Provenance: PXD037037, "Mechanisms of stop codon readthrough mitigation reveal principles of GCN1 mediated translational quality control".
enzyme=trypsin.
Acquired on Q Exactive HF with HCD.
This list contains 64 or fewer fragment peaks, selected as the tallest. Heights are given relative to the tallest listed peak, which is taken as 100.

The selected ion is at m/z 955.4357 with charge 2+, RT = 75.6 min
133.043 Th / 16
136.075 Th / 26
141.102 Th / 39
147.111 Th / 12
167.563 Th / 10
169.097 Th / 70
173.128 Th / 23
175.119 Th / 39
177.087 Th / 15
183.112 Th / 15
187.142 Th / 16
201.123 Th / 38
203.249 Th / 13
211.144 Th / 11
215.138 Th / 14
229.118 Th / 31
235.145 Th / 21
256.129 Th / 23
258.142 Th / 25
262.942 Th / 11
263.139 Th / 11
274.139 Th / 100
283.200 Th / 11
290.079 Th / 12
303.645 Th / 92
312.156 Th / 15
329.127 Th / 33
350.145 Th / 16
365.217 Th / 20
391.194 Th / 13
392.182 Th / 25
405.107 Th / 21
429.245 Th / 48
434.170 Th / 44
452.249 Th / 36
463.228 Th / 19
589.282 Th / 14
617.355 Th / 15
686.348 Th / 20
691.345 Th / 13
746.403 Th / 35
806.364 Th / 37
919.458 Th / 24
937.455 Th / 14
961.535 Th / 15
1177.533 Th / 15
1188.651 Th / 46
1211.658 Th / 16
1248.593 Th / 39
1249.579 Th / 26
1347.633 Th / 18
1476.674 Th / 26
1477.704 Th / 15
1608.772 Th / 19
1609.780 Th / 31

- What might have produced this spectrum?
  PHDIIDDINSGAVEC(cam)PAS
Match probability: 0.99
Not ruled out: none close

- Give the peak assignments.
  [(274.139, "y3"), (434.170, "y4"), (1248.593, "b12"), (806.364, "b7"), (329.127, "int. C(cam)PA"), (1476.674, "b14"), (919.458, "b8"), (256.129, "y3-H2O"), (463.228, "b4"), (1347.633, "b13"), (133.043, "immonium C(cam)"), (350.145, "b3"), (177.087, "y2"), (1177.533, "b11"), (589.282, "b11^2"), (691.345, "b6")]